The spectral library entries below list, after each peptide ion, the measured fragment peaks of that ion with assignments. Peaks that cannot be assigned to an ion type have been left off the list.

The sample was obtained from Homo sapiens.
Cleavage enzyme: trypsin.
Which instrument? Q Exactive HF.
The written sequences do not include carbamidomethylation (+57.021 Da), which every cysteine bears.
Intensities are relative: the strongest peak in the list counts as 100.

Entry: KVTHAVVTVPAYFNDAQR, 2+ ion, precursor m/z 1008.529
175.118	8	y1
209.103	9	int HA
239.113	15	int TH
308.170	5	int HAV
310.150	19	int THA
374.214	23	y3
407.241	4	int HAVV
409.218	19	int VTHA
438.281	5	a4
466.277	13	b4
509.319	8	a5
537.316	20	b5
608.385	12	a6
618.371	4	b6-18
636.381	23	b6
707.456	6	a7
735.450	22	b7
818.485	6	b8-18
836.498	11	b8
917.551	13	b9-18
935.564	20	b9
1064.473	6	y9-17
1081.502	100	y9
1180.570	25	y10
1281.620	62	y11
1380.688	65	y12
1479.755	50	y13
1550.791	35	y14
1687.855	5	y15
ID confidence: high

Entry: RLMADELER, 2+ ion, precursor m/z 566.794
157.109	15	y1-18
158.092	18	y1-17
175.119	100	y1
417.246	18	y3
546.288	40	y4
558.280	29	p-17^2
570.274	12	b5-17
587.296	54	b5
699.316	11	b6-17
716.341	40	b6
829.424	18	b7
863.392	21	y7
930.471	20	a8
958.469	27	b8
976.480	30	y8
ID confidence: high